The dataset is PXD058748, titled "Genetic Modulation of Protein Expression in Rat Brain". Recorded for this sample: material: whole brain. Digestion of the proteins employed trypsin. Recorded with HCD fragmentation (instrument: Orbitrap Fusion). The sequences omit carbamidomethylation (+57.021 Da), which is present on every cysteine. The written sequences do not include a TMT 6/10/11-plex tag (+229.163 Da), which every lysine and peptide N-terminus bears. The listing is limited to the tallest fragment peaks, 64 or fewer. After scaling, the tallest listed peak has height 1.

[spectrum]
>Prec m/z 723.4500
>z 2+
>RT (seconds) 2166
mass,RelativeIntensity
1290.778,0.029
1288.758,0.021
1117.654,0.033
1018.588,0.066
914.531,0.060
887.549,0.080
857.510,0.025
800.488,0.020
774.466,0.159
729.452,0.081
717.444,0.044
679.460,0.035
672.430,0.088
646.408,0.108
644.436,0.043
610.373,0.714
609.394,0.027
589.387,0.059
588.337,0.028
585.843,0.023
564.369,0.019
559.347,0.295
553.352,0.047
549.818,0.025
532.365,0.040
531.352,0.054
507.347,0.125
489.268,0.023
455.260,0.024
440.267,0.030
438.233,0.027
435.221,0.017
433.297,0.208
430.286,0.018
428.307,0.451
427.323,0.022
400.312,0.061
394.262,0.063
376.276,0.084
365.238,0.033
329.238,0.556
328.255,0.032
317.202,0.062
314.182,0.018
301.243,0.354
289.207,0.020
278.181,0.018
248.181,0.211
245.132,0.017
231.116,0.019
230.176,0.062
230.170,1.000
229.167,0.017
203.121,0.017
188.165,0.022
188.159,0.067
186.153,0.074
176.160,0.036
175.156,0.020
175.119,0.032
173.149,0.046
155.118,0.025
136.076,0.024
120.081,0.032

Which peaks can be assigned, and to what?
| m/z | ion |
|---|---|
| 376.276 | y1 +K |
| 433.297 | y2 +G |
| 532.365 | y3 +V |
| 589.387 | y4 +G |
| 646.408 | y5 +G |
| 717.444 | y6 +A |
| 774.466 | y7 +G |
| 887.549 | y8 +L |
| 1018.588 | y9 +M |
| 1117.654 | y10 +V |
| 329.238 | b1 +V |
| 428.307 | b2 +V |
| 559.347 | b3 +M |
| 672.430 | b4 +L |
| 729.452 | b5 +G |
| 800.488 | b6 +A |
| 857.510 | b7 +G |
| 914.531 | b8 +G |
| 301.243 | a1 |
| 400.312 | a2 |
| 531.352 | a3 |
| 644.436 | a4 |
| 203.121 | int. VM-CO |
| 231.116 | int. VM |
| 245.132 | int. ML |
| 230.170 | intact tag |

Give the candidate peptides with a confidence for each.
VVMLGAGGVGK
Match confidence: 99%

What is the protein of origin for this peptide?
GTP-binding protein Rit2 (Rit2, Q5BJQ5), residues 23 to 33.

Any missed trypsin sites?
None present.

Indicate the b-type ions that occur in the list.
b1, b2, b3, b4, b5, b6, b7 and b8.

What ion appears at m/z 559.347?
m/z 559.347 is b3: the first 3 residues (VVM), charge 1+.